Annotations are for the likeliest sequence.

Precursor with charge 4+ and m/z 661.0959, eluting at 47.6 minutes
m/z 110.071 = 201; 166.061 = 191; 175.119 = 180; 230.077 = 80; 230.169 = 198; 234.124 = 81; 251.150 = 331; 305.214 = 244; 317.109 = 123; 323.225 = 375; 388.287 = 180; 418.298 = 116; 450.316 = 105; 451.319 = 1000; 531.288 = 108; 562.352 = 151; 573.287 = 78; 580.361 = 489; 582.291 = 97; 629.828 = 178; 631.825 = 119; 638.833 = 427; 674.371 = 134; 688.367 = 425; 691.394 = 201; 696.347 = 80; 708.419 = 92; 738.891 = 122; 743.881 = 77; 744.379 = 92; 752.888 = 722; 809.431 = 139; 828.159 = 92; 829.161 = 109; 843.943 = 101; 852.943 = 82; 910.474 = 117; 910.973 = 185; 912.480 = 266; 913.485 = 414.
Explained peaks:
451.32 y1
580.36 y2
708.42 y3
418.30 b1
531.29 b7++
638.83 b9++
688.37 b10++
752.89 b11++
809.43 b12++
852.94 b13++
562.35 y2-H2O
691.39 y3-NH3
629.83 b9-H2O++
743.88 b11-H2O++
744.38 b11-NH3++
843.94 b13-H2O++
230.08 ND internal
317.11 SND internal
110.07 Imm-H
305.21 intact tag
Best match: [+304.2071]-IHSGSFQSQVELSNDQEK[+304.2071]
ID confidence: high, 99%
Formula: C101[13C]14H183N27[15N]4O39
Precursor mass error: -3.6 ppm
Intensity explained: 59%
Bonds covered: 10 of 17
Protein match: Apolipoprotein B-100 (APOB, P04114)
Position in protein: 3639-3656
Species: Homo sapiens
Neutral mass: 2640.354 Da
Order not fixed by the main ion series: H2-Q7, S8-Q9, N14-D15

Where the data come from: Sample source (organism): Homo sapiens. Proteolysis: trypsin. The peptide ions were fragmented by HCD; the mass spectrometer was Orbitrap Exploris 480.